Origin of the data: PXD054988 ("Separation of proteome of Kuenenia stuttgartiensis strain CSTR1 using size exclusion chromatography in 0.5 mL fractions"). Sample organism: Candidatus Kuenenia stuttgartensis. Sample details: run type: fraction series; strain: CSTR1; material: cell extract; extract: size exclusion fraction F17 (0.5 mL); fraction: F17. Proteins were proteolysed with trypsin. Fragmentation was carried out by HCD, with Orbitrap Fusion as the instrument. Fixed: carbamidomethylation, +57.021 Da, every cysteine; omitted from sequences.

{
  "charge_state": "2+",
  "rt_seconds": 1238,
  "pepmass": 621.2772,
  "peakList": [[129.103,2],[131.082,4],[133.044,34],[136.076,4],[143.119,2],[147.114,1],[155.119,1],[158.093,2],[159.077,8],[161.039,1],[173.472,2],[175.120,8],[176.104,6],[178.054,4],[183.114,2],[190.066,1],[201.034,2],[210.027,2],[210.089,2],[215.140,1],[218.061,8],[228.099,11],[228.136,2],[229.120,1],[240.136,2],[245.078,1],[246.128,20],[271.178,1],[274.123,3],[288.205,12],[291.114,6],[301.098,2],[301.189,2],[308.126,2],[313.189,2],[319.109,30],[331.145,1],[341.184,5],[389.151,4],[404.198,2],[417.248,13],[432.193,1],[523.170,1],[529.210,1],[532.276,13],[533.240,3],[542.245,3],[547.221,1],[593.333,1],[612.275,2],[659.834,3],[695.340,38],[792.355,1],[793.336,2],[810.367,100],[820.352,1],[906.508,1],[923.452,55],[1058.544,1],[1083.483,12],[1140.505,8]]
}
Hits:
#1 TGCIDYDELR, probability 99%
Formula: C51H80N14O20S | Precursor error: +0.4 ppm | Share of listed intensity explained: 87% | Bonds covered: 9 of 9 | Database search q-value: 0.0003 | Protein: Serine hydroxymethyltransferase (glyA, A0A2C9CE24) | Protein positions: 147-156 | Protein's organism: Kuenenia stuttgartiensis
Peak assignments: 810.367 = y_6, 923.452 = y_7, 695.340 = y_5, 133.044 = immonium C(cam), 319.109 = b_3, 246.128 = internal-CI-28, 417.248 = y_3, 532.276 = y_4, 288.205 = y_2, 1083.483 = y_8, 1140.505 = y_9, 159.077 = b_2, 175.120 = y_1, 218.061 = internal-GC, 291.114 = a_3, 131.082 = a_2, 389.151 = internal-CID, 136.076 = immonium Y, 274.123 = internal-CI, 533.240 = y_8-18^2, 542.245 = y_8^2, 793.336 = y_6-17, 301.098 = b_3-18, 612.275 = p-18^2, 158.093 = y_1-17, 404.198 = a_4, 547.221 = b_5, 245.078 = internal-DE, 271.178 = y_2-17, 792.355 = y_6-18, 523.170 = internal-DYDE, 229.120 = internal-ID, 190.066 = internal-GC-28, 432.193 = b_4, 331.145 = internal-GCI, 529.210 = b_5-18